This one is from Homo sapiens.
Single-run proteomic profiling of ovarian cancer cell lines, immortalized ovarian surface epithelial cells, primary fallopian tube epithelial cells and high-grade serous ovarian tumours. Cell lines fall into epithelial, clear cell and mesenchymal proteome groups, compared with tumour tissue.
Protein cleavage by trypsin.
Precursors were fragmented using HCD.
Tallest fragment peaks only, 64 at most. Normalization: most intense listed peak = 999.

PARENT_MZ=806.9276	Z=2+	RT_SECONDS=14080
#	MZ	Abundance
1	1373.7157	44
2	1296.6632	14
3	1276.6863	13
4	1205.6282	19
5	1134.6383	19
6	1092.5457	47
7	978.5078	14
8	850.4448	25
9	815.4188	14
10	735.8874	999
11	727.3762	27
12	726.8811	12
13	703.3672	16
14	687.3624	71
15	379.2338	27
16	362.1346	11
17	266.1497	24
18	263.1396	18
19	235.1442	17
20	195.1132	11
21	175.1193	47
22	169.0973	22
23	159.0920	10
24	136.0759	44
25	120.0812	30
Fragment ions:
y1 +R: 175.1193
y6: 703.3672
y7 +F: 850.4448
y8 +Q: 978.5078
y9 +N: 1092.5457
y10 +I: 1205.6282
y12 +PA: 1373.7157
y12++: 687.3624
y13++ +P: 735.8874
y13-H2O++: 726.8811
y13-NH3++: 727.3762
int(PA): 169.0973
int(PP): 195.1132
int(PPA): 266.1497
int(PPAI): 379.2338
Imm-F: 120.0812
Proposed peptides:
1) [Carbamyl]-VPPAINQFTQALDR [99%]
Formula: C71H113N21O22; Monoisotopic mass: 1611.8369 Da; Protein match: Large ribosomal subunit protein eL8 (RPL7A, P62424); Location: 76-89; Measured neutral mass: 1611.841 Da